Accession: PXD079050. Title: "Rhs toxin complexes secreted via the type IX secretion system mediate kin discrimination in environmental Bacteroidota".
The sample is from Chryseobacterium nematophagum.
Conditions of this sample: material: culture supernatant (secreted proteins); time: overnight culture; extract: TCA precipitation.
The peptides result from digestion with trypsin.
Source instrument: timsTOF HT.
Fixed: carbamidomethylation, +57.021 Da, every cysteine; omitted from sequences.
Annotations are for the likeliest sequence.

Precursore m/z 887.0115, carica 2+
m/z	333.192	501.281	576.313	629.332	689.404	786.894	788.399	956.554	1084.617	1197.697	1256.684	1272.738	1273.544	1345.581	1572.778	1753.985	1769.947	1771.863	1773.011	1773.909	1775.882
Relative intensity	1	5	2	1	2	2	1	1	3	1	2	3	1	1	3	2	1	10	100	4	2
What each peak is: 333.192 -> y2 +WK, 501.281 -> y4 +PA, 956.554 -> y9, 1084.617 -> y11 +GA, 1197.697 -> y12 +L, 576.313 -> b5, 689.404 -> b6 +L, 1272.738 -> b13, 1773.011 -> precursor
Candidate sequences:
* KGNLYLGALTIGAPAWK (90%)
PTMs: none
Chemical formula: C84H133N21O21
Matched intensity: 79%
Bond coverage: 5 of 16
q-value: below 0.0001